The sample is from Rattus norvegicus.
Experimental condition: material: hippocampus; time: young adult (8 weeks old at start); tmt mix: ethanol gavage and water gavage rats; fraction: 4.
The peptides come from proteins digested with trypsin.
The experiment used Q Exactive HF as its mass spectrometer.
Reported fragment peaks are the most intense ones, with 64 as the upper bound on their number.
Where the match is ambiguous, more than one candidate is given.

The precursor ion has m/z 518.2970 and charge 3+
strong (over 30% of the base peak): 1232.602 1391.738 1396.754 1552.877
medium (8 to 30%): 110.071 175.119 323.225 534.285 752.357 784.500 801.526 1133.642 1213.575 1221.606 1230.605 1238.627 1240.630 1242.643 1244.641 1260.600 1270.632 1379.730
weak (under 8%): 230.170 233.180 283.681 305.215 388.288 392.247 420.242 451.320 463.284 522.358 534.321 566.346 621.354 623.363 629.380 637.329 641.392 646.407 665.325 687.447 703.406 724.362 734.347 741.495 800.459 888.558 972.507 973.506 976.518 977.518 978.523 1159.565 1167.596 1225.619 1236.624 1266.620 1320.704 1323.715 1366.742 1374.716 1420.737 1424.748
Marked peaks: 175.12 y1; 305.22 tag ion; 392.25 a1; 420.24 b1; 534.29 b2; 637.33 a3; 665.33 b3; 687.45 y3-NH3; 724.36 a4; 734.35 b4-H2O; 752.36 b4; 784.50 y4-NH3; 801.53 y4; 888.56 y5; 1133.64 y7; 1552.88 precursor
Call: [TMTpro]-DNMSPPK[TMTpro]R - 0.99
Formula: C54[13C]14H115N15[15N]4O19S | Calculated mass: 1551.8688 Da | Precursor error: +0.2 ppm | Explained intensity: 25% | Backbone bonds with an ion: 5 of 7 | Residues whose order the peaks leave open: P5-K7